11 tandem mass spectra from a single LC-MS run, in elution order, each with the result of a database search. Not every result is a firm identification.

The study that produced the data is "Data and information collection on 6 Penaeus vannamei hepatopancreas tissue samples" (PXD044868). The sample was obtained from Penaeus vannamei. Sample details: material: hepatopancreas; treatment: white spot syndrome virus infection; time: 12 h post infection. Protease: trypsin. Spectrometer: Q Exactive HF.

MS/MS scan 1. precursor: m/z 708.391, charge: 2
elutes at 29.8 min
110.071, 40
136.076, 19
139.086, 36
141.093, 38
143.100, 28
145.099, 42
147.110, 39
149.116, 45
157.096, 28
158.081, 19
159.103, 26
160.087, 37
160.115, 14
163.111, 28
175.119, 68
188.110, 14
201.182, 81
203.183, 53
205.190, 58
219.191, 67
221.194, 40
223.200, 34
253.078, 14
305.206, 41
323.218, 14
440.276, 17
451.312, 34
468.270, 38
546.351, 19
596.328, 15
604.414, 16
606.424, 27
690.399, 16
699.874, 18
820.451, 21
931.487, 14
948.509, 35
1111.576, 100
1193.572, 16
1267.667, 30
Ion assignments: y1 = 175.119, y8 = 948.509, y7 = 820.451, Imm-Y = 136.076, prec-NH3 2+ = 699.874, a1 = 440.276, b2 = 596.328, y8-NH3 = 931.487
Proposed peptide: (+304.21)-YQTLTQTTR
Match confidence: fair, 70%
Other possibilities: other [speculative, 30%]

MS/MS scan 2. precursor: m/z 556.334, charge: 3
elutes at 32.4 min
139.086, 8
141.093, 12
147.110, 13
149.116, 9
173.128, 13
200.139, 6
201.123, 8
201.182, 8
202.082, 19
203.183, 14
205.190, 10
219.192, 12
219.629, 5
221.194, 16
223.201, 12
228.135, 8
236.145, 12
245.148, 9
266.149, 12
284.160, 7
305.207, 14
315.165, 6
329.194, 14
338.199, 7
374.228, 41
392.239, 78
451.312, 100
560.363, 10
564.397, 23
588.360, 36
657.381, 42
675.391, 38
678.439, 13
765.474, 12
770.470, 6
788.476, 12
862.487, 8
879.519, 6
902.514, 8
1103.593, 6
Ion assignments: y1 = 451.312, b1 = 392.239, b4-H2O = 657.381, y4-H2O 2+ = 374.228, b4 = 675.391, b3 = 588.360, y2 = 564.397, int NS = 202.082, y3 = 678.439, int SL-CO = 173.128, int PVS-H2O = 266.149, b5 = 788.476, y4 = 765.474, a3 = 560.363, b6 = 902.514, y5-NH3 = 862.487, int SL = 201.123, int PVS = 284.160, b5-H2O = 770.470, y5 = 879.519, b8 = 1103.593, int SLN = 315.165
Proposed peptide: (+304.21)-SPVSLNSNIK(+304.21)
Match confidence: firm, 99%
Other possibilities: none
Monoisotopic mass: 1665.9875 Da
Intensity explained: 73%
Specificity: one end was not made by the enzyme

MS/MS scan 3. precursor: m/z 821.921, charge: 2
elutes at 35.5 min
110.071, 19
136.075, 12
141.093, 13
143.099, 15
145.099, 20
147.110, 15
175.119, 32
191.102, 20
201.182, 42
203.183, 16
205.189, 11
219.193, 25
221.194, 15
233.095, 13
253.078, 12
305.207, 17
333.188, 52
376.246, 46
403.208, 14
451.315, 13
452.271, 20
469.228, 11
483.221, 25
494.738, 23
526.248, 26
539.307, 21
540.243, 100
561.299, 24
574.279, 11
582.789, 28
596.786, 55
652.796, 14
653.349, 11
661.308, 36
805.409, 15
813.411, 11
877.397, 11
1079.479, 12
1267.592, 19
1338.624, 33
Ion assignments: y3 = 333.188, b1 = 376.246, y1 = 175.119, y5 = 561.299, b2 = 539.307, y11 = 1267.592, Imm-Y = 136.075, prec-NH3 2+ = 813.411, y8 = 877.397, b3 = 653.349
Proposed peptide: (+304.21)-AYNLSNDIDSAR
Match confidence: firm, 99%
Other possibilities: none
Monoisotopic mass: 1641.8265 Da
Intensity explained: 26%
Specificity: one end was not made by the enzyme

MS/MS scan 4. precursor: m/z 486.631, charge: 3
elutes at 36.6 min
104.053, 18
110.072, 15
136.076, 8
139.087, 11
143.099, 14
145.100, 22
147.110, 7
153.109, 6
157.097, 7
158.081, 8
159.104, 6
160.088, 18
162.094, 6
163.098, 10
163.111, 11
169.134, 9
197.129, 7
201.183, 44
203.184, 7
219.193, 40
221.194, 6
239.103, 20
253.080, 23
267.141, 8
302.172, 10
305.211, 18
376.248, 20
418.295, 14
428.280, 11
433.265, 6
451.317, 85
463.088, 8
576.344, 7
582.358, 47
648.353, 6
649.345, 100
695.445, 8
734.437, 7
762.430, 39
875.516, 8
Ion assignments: b4 = 649.345, y1 = 451.317, y2 = 582.358, b5 = 762.430, b1 = 376.248, Imm-M = 104.053, whole tag = 305.211, b6 = 875.516, y3 = 695.445, a5 = 734.437, b2 = 433.265
Proposed peptide: (+304.21)-AGTDLLMK(+304.21) selected as M+1
Match confidence: firm, 99%
Other possibilities: none
Monoisotopic mass: 1455.8581 Da
Intensity explained: 49%

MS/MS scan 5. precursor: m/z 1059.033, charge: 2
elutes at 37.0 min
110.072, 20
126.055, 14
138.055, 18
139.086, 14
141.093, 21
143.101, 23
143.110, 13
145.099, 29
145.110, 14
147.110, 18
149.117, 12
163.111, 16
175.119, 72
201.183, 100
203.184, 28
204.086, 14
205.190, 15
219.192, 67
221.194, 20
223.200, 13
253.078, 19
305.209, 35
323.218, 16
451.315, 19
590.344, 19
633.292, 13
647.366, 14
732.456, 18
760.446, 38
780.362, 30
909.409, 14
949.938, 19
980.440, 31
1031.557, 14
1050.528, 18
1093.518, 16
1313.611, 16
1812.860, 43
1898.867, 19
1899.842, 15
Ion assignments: y1 = 175.119, y9 = 980.440, y7 = 780.362, prec-NH3 2+ = 1050.528, y10 = 1093.518, y12 = 1313.611, y8 = 909.409, y6 = 633.292
Proposed peptide: (+304.21)-KNEQGYLAEFATGNDR
Match confidence: good, 85%
Other possibilities: other [speculative, 15%]
Monoisotopic mass: 2116.0492 Da
Intensity explained: 22%

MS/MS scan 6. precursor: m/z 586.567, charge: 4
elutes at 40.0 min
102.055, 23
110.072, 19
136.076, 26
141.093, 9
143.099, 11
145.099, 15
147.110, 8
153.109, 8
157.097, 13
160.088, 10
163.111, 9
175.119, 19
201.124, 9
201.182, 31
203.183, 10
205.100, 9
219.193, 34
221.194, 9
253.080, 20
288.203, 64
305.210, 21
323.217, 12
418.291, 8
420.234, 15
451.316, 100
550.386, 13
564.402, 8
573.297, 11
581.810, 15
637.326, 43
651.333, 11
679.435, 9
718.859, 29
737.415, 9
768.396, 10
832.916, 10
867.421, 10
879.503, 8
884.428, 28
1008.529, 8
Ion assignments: y1 = 451.316, b8 2+ = 637.326, b9 2+ = 718.859, Imm-Y = 136.076, Imm-E = 102.055, whole tag = 305.210, Imm-H = 110.072, y2 = 550.386, b7 2+ = 573.297, b10 2+ = 768.396, b11 2+ = 832.916, y3 = 679.435, b6 = 1008.529
Proposed peptide: (+304.21)-FADLQEHQYVEEVK(+304.21)
Match confidence: firm, 99%
Other possibilities: none
Monoisotopic mass: 2342.2368 Da
Intensity explained: 44%
Specificity: one end was not made by the enzyme

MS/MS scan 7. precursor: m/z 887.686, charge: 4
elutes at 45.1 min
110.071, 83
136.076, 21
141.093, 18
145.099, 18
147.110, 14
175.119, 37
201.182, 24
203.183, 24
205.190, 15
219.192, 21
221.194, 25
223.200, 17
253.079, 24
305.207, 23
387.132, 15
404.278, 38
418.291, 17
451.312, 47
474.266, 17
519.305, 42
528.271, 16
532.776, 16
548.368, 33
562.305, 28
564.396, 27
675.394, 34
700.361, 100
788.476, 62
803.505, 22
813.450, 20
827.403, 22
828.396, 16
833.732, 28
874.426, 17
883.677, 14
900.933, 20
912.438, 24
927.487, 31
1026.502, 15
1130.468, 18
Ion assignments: y6 = 700.361, Imm-H = 110.071, b2 = 519.305, b1 = 404.278, y1 = 175.119, y8 = 927.487, b22 3+ = 912.438, b12 2+ = 827.403, y7 = 813.450, b13 2+ = 900.933, y16 2+ = 874.426, y4 = 474.266, y9 2+ = 532.776, b7 = 1026.502
Proposed peptide: (+304.21)-VN(+0.98)GTSFDDREVQFPLGEGTEHNIPEGLER
Match confidence: good, 90%
Other possibilities: none
Monoisotopic mass: 3546.7170 Da
Intensity explained: 44%

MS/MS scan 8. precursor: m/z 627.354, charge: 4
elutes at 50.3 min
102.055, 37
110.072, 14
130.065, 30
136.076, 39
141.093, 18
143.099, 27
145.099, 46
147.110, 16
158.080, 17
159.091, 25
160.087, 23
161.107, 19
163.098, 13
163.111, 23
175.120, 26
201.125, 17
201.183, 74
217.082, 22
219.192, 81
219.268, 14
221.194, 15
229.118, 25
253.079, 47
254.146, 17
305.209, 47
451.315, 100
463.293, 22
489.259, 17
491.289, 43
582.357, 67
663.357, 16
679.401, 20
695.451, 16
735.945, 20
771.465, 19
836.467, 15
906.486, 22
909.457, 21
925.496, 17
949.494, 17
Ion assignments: no ion series assigned
Proposed peptide: unidentified

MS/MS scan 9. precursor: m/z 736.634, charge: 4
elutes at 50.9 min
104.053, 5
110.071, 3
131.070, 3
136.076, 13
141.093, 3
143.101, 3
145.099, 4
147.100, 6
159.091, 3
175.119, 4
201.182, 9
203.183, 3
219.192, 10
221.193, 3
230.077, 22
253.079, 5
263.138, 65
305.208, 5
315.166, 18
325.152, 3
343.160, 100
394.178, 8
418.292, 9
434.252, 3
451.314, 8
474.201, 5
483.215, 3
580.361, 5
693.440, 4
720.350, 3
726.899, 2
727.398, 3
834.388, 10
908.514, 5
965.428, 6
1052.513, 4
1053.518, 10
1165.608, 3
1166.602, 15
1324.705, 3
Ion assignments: Imm-Y = 136.076, b6 = 834.388, y1 = 451.314, b7 = 965.428, Imm-M = 104.053, y2 = 580.361, y10 2+ = 908.514, b14 2+ = 1052.513, y3 = 693.440, b1 = 434.252, b5 = 720.350
Proposed peptide: (+304.21)-EGGGN(+0.98)NMYGDEIK(+304.21)EFLEK(+304.21)
Match confidence: good, 85%
Other possibilities: (+304.21)-EGGGNN(+0.98)MYGDEIK(+304.21)EFLEK(+304.21) [speculative, 10%]
The doubt is over which residue is modified.
Monoisotopic mass: 2942.5100 Da
Intensity explained: 16%

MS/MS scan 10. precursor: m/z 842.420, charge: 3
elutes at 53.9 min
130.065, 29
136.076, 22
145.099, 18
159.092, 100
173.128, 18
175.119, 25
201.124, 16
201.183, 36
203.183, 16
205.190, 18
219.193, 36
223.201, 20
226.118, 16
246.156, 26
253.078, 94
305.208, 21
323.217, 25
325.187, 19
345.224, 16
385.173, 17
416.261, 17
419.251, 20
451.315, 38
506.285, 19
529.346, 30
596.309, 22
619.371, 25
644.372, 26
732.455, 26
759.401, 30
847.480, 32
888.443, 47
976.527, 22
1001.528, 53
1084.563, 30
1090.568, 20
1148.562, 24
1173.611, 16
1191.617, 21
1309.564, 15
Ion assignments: Imm-W = 159.092, y9 = 1001.528, y8 = 888.443, b5 = 847.480, y10-CH4SO = 1084.563, y5 = 529.346, y7 = 759.401, b4 = 732.455, y2 = 246.156, y6 = 644.372, y1 = 175.119, b3 = 619.371, y10 = 1148.562, b6 = 976.527, b8 = 1191.617, b7 = 1090.568, b1 = 419.251, b2 = 506.285, int SL-CO = 173.128, y4 = 416.261, y3 = 345.224, int SL = 201.124, b8-H2O = 1173.611
Proposed peptide: (+304.21)-NSLLDENTWM(+15.99)LEDDLAVAR
Match confidence: firm, 98%
Other possibilities: none
Monoisotopic mass: 2524.2422 Da
Intensity explained: 59%
Specificity: one end was not made by the enzyme

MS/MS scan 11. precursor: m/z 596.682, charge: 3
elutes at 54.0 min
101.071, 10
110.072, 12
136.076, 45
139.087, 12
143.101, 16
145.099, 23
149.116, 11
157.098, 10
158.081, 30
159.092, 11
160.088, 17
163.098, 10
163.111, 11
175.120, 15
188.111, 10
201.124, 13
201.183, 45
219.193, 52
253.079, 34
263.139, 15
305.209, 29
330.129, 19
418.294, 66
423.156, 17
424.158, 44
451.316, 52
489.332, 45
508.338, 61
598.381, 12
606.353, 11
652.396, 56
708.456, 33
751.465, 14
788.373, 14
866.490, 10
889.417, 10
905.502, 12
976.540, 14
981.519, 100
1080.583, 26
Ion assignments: b6 = 981.519, b1 = 418.294, y2 = 508.338, b3 = 652.396, y1 = 451.316, b2 = 489.332, Imm-Y = 136.076, y4 = 708.456, whole tag = 305.209, b7 = 1080.583, int VDD = 330.129, int YV = 263.139, b4 = 751.465, int LS = 201.124, b5 = 866.490
Proposed peptide: (+304.21)-IAYVDDVLSGK(+304.21)
Match confidence: firm, 99%
Other possibilities: none
Monoisotopic mass: 1787.0290 Da
Intensity explained: 56%
Specificity: one end was not made by the enzyme